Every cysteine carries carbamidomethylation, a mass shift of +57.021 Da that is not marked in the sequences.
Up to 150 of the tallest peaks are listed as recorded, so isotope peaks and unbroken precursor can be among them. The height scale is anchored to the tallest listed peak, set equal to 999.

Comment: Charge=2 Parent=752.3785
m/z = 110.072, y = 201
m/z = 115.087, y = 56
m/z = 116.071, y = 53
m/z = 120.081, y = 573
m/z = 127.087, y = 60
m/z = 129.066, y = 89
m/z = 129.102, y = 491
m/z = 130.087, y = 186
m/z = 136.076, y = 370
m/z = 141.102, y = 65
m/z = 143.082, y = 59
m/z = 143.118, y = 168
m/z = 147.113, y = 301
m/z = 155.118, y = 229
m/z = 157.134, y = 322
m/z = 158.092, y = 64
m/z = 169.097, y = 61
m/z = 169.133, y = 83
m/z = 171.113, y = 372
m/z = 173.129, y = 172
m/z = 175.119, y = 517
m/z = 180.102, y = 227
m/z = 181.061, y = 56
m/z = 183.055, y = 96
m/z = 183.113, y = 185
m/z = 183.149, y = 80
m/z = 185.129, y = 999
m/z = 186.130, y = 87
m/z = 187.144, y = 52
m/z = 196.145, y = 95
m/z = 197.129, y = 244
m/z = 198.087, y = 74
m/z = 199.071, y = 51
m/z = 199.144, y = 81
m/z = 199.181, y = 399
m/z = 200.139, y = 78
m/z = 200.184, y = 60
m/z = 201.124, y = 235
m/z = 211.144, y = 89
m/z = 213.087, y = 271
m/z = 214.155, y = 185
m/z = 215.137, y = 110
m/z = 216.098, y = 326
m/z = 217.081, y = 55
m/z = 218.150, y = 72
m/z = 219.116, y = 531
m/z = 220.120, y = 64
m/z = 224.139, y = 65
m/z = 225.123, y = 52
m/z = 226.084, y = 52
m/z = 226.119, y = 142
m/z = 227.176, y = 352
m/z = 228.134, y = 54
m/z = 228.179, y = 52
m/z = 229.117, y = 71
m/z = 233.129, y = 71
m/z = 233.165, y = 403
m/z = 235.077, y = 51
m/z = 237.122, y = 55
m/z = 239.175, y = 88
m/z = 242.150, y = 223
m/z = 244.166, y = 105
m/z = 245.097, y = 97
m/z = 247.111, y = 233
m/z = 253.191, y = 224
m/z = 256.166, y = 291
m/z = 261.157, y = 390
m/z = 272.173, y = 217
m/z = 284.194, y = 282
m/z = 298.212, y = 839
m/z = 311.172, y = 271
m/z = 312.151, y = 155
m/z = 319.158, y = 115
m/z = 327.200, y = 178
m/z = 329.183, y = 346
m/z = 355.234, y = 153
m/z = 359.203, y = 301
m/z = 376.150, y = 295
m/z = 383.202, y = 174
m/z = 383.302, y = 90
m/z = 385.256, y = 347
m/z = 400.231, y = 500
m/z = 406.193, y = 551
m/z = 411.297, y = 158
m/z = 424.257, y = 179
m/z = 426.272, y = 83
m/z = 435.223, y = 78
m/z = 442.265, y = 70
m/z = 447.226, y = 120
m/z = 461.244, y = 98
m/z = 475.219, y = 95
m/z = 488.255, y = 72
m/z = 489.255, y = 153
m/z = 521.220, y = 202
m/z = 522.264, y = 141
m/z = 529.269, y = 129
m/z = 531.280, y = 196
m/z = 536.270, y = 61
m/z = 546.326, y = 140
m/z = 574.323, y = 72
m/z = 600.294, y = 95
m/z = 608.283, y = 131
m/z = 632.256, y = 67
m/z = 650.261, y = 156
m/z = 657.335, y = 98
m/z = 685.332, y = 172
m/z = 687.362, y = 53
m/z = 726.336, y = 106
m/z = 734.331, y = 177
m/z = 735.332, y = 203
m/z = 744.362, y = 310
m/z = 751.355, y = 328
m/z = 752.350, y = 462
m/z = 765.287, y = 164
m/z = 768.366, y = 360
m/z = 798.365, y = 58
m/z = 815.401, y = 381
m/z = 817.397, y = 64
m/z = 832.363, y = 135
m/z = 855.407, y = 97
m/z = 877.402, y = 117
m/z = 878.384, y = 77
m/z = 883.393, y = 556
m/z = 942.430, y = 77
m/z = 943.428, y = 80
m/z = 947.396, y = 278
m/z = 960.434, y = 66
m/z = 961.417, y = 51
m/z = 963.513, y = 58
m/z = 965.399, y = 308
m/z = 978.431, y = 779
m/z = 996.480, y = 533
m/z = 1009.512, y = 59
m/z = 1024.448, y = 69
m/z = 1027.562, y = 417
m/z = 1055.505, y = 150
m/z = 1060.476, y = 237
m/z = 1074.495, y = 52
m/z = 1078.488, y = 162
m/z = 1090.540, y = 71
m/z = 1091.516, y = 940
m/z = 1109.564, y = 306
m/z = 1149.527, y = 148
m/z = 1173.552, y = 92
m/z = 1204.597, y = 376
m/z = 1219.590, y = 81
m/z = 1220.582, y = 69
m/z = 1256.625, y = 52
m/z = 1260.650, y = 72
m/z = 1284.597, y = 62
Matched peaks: y1 +K at 147.113 | y3 +GD at 319.158 | y4 +S at 406.193 | y5 +N[Deamidated] at 521.220 | y6 +E at 650.261 | y7 +D at 765.287 | y9 +SI at 965.399 | y10 +L at 1078.488 | y11 +A at 1149.527 | b2 +VA at 171.113 | b3 +L at 284.194 | b4 +A at 355.234 | b5 +A at 426.272 | y1-H2O at 129.102 | y1-NH3 at 130.087 | y6-H2O at 632.256 | y9-H2O at 947.396 | y10-H2O at 1060.476 | a2 at 143.118
Potential peptides:
* VALAALSIDEN[Deamidated]SGDK (99%)
Elemental formula: C63H106N16O26
Error: -2.6 ppm
Source protein: LOW QUALITY PROTEIN: CLIP-associating protein (LOC118280082, A0A9R0F4G4)
Protein positions: 1290-1304
Protein's organism: Spodoptera frugiperda
Residues whose order the peaks leave open: V1-A2, S7-I8, G13-D14

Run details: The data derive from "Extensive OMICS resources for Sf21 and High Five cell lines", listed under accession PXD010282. Species listed for the study: Spodoptera frugiperda and Trichoplusia ni. Conditions of this sample: strain: Sf21; material: cells; extract: tryptic peptides, high pH reversed-phase prefractionated; method: MaxQuant Andromeda peak list, HCD FTMS. Peptides were produced with trypsin as the protease. Multiply charged fragments may be listed at their singly charged m/z, since the data were charge-deconvoluted.